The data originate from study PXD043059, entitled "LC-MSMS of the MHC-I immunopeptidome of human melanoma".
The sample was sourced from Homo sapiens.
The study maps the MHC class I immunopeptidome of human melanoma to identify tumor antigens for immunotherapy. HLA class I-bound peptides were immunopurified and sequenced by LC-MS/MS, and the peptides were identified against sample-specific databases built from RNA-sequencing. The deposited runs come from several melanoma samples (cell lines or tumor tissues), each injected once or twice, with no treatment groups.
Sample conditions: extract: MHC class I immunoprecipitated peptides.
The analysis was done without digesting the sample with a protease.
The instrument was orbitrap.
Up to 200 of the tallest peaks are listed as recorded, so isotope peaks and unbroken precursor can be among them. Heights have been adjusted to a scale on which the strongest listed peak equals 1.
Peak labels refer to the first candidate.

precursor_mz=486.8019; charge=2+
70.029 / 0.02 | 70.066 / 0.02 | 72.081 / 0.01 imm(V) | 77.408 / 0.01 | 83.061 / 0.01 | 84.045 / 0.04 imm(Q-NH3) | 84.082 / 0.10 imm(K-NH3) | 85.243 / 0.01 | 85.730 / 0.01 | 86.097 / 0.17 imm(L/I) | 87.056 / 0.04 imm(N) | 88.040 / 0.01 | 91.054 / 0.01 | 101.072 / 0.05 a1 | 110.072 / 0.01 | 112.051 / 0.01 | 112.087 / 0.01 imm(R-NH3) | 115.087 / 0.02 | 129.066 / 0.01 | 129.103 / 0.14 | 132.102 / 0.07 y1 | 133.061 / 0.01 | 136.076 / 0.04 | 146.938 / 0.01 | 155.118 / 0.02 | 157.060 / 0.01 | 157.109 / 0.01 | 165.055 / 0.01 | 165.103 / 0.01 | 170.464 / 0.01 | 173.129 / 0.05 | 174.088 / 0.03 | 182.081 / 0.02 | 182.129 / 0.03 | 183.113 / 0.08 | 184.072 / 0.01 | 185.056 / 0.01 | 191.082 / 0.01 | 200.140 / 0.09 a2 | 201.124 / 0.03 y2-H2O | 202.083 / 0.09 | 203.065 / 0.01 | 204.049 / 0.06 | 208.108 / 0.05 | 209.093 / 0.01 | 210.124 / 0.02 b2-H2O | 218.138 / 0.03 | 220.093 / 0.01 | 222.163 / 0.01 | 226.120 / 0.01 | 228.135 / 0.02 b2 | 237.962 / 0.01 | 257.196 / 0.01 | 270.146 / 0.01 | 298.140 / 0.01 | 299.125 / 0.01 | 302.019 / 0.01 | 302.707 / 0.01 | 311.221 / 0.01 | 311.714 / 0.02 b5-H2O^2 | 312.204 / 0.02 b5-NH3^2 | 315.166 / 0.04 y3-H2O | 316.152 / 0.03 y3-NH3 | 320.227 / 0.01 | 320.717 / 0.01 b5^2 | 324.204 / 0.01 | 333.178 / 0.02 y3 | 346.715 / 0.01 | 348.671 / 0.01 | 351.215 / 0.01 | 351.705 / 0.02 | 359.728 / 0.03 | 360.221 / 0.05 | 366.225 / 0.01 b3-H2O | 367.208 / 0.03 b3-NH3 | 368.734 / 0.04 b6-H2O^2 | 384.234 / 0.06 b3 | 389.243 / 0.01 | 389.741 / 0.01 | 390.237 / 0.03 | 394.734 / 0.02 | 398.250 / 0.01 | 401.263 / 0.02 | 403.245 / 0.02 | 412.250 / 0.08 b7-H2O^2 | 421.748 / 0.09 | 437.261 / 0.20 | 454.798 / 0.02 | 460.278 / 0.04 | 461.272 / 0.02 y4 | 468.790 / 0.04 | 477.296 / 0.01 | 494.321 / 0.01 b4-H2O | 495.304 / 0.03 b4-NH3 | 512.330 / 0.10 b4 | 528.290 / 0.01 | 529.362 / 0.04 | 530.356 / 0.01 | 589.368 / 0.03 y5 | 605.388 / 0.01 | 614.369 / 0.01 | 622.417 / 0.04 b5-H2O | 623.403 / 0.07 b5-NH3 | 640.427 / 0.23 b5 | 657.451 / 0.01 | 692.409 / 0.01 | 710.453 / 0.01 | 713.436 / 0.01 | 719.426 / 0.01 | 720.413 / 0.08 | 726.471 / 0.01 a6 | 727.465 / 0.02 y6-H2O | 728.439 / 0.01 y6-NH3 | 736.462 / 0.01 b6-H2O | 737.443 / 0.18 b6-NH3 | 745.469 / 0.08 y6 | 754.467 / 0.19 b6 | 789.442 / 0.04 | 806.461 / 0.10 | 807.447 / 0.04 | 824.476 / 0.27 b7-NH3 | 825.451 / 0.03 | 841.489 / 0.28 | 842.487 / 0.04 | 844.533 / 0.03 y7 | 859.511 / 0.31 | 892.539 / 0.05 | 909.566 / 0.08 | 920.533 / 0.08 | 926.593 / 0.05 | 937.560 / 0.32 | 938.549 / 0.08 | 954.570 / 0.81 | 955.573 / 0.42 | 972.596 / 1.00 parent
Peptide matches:
1) QVRKKNSL	confident
Modified residues: none
Precursor error: +1.7 ppm
Share of listed intensity explained: 43%
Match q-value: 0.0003
Source protein: Suppressor of SWI4 1 homolog (PPAN, Q9NQ55)
Position in protein: 63-70
Organism: Homo sapiens
Residues whose order the peaks leave open: none